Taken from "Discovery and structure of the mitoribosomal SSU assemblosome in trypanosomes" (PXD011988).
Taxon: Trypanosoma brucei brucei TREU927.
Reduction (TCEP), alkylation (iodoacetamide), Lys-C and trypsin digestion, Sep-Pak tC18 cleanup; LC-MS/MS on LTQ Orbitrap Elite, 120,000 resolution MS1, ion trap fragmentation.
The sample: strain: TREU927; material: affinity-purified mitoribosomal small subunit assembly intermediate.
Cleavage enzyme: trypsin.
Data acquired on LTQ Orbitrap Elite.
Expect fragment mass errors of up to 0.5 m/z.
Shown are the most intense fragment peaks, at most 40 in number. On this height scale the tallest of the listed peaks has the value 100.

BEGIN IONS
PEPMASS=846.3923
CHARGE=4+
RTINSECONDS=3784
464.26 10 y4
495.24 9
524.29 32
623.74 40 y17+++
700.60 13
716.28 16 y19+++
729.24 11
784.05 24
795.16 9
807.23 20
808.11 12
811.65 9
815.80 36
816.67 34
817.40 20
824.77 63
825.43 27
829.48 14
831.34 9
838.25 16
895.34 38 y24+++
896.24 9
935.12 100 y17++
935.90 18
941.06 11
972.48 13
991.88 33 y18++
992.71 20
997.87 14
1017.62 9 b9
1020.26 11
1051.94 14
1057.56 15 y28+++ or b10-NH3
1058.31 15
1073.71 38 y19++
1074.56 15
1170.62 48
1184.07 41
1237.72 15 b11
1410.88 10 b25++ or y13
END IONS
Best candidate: IVLVDC[Carbamidomethyl]PGYGYYNPMETPHLDAENAVASMR [0.90]
Molecular formula: C148H224N38O47S3; Theoretical neutral mass: 3381.5468 Da; Mass error: -2.0 ppm; Share of listed intensity explained: 36%; Cleavages seen: 6 of 29; Protein: G domain-containing protein (Tb08.26A17.870, Q57XB3); Location: 293-322; Protein's organism: Trypanosoma brucei; Order not shown by the fragments: I1-C6, P7-Y9, G10-Y11, P14-V26, A27-R30